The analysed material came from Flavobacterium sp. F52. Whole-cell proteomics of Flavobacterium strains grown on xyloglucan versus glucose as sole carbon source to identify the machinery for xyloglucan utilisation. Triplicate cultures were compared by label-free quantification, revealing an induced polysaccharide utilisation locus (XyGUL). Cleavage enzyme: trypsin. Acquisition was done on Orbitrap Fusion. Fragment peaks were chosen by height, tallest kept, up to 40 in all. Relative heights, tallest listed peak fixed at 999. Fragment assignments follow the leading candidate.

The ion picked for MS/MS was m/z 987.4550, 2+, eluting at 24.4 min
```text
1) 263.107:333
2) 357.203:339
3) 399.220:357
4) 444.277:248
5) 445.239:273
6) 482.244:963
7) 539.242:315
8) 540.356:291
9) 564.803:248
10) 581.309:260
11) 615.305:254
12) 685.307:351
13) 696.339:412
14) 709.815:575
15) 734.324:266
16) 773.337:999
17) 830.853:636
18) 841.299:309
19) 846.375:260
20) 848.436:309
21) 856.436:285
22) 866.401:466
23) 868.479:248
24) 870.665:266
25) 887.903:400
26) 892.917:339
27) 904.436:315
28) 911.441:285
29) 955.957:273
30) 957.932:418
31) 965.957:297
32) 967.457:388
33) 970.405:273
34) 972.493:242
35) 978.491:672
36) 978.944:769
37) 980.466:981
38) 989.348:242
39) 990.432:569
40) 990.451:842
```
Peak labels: y4 = 482.244 | y5 = 581.309 | y15(2+) = 773.337 | y16(2+) = 830.853 | y8 = 856.436 | b9 = 866.401 | precursor-17(2+) = 978.944
Assignment: VTLDAGHGDHDFGAVYSGR (strong)
Modifications: none | Molecular formula: C85H124N26O29 | Calculated mass: 1972.9028 Da | Explained intensity: 26% | Bond coverage: 6 of 18 | Precursor neutral mass: 1972.895 Da | Stretches of unproven order: V1-L3, A5-D9, H10-D11, F12-A14, Y16-R19